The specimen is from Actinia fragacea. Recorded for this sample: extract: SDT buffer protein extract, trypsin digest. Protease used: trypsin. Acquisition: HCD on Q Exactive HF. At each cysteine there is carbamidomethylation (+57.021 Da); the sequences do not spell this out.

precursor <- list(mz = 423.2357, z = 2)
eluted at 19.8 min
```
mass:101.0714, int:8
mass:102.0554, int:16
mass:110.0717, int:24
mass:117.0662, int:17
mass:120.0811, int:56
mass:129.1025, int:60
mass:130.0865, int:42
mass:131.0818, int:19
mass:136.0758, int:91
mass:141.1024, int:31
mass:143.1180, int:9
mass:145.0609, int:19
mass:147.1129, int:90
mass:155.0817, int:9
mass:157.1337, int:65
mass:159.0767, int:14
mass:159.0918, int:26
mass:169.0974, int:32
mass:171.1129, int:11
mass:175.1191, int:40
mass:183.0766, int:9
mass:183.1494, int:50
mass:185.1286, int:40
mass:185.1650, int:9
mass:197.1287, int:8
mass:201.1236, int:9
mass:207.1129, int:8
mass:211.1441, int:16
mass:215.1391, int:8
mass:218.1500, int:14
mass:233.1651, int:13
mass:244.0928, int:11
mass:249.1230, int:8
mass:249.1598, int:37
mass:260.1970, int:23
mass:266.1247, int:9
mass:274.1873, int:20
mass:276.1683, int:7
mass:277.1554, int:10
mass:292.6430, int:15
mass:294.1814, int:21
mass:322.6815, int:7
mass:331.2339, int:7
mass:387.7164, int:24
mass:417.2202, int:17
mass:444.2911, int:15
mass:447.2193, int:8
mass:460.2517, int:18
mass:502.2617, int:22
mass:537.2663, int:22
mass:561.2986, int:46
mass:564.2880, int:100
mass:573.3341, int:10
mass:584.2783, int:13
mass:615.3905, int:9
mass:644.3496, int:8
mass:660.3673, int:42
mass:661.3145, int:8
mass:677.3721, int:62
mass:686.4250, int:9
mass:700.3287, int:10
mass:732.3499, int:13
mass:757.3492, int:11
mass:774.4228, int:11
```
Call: APIFQNR
Estimated probability: 95%
Next best: none
Molecular formula: C38H60N12O10 | Monoisotopic mass: 844.4555 Da | Precursor mass error: +1.5 ppm | Matched intensity: 25% | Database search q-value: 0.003 | From protein: Small ribosomal subunit protein uS17 (LOC116298382, A0A6P8ICF9) | Position in protein: 13-19 | Observed mass: 844.457 Da | Peptide ends: one end was not made by the enzyme
Annotation:
101.0714,immonium Q
120.0811,immonium F
141.1024,a2
169.0974,b2
175.1191,y1
387.7164,y6^2+
417.2202,y3
564.2880,y4
677.3721,y5
774.4228,y6